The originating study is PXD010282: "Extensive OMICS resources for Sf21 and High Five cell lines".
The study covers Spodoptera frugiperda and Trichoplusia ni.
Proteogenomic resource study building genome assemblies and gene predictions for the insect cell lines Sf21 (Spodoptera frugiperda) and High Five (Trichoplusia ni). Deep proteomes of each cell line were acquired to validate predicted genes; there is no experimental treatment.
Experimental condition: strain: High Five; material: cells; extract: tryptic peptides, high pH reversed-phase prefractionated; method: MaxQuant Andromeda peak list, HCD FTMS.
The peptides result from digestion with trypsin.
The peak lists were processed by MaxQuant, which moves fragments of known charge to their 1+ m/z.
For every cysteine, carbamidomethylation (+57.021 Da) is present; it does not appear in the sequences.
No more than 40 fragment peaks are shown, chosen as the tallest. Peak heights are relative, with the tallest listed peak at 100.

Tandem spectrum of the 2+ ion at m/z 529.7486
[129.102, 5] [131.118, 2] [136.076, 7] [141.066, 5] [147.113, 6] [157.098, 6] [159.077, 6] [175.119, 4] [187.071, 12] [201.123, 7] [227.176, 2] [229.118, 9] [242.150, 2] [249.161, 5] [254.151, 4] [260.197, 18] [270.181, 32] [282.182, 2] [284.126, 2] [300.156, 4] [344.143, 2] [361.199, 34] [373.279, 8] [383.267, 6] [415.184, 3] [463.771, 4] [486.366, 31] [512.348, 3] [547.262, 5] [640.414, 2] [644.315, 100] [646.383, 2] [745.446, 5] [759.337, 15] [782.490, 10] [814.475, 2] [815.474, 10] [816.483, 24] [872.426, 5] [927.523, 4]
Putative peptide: ADLDPADWR
Confidence: 0.99
Modified residues: none
Formula: C46H67N13O16
Matched intensity: 50%
Precursor neutral mass: 1057.483 Da
Residues the ladder does not order: A1-D2, A6-D7
What each peak is: 159.077 (a2), 175.119 (y1), 187.071 (b2), 201.123 (internal-DL-CO), 229.118 (internal-DL), 284.126 (internal-DPA), 300.156 (b3), 344.143 (internal-DLD), 361.199 (y2), 415.184 (b4), 547.262 (y4), 644.315 (y5), 759.337 (y6), 872.426 (y7)